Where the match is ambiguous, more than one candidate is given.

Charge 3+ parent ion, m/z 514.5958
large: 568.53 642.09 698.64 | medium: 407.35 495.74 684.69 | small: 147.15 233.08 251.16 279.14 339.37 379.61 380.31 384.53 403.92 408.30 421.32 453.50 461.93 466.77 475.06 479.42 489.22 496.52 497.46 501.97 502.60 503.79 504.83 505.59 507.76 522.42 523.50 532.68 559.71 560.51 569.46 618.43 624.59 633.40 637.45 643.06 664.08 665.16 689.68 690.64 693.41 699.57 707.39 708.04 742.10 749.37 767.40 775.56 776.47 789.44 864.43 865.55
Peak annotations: 522.42 [y4], 339.37 [b6++], 403.92 [b7++], 453.50 [b8++], 642.09 [b11++], 698.64 [b12++], 407.35 [y3 or b3], 568.53 [y10++ or b10++], 684.69 [y12-H2O++ or y12-NH3++], 523.50 [y4 13C]
Likeliest peptide: RYSGGREVDDFLK
ID confidence: high, 99%
Modifications: none
Elemental formula: C67H104N20O22
Calculated monoisotopic mass: 1540.7634 Da
Precursor mass error: +1.4 ppm
Residues whose order the peaks leave open: R1-R6, D10-F11

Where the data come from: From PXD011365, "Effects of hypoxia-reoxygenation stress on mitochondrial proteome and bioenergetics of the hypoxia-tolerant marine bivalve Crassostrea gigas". Taxonomy: Magallana gigas. The sample: material: gill mitochondria. The protease here was trypsin. Spectra were acquired by CID fragmentation. Expect fragment mass errors of up to 0.5 m/z.